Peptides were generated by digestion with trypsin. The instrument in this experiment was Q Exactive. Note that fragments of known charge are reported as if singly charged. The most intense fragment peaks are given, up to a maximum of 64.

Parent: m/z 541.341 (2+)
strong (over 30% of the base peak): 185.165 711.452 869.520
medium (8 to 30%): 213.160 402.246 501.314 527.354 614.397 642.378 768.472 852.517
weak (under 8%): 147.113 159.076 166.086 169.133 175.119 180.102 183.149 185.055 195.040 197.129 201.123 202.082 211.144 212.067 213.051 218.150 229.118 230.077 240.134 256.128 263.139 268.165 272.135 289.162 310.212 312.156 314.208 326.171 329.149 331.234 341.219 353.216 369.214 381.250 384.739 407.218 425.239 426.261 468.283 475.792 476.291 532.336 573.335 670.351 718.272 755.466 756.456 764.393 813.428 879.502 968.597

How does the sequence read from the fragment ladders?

Precursor m/z 541.341 at 2+ works out to 1080.667 Da neutral mass.

y ladder, read from the C-terminal end, beginning with water plus a proton (19.018):
y1 175.119: +156.101 = R
y2 289.162: +114.043 = N
y3 402.246: +113.084 = L/I
y4 501.314: +99.068 = V
y5 614.397: +113.083 = L/I
y6 711.452: +97.055 = P
y7 768.472: +57.020 = G
y8 869.520: +101.048 = T
y9 968.597: +99.077 = V
Delta mass, final y ion to intact peptide (MH+): 113.08 = L/I

b series, N-terminal residue first, counted from a proton (1.007):
b2 213.160: +212.153 = tentatively L/I + V, order unknown
b3 314.208: +101.048 = T
b5 468.283: +154.075 = tentatively G + P, order unknown

The matched peptide reads LVTGPLVLNR and has a calculated mass of 1080.666 Da. The steps do not tell L from I, so the letters chosen there are not shown by the ladders.

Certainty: high, 99%
Annotation: 869.520 y8; 711.452 y6; 185.165 a2; 768.472 y7; 501.314 y4; 213.160 b2; 402.246 y3; 614.397 y5; 183.149 internal-PL-CO; 968.597 y9; 211.144 internal-PL; 175.119 y1; 201.123 internal-VT; 310.212 internal-PLV; 289.162 y2; 384.739 y7^2; 314.208 b3; 532.336 p-H2O^2; 256.128 internal-TGP; 272.135 y2-NH3; 353.216 b4-H2O; 476.291 y9-H2O^2 M+1; 268.165 internal-GPL; 475.792 y9-H2O^2; 369.214 internal-TGPL; 468.283 b5; 159.076 internal-TG; 426.261 y8-H2O^2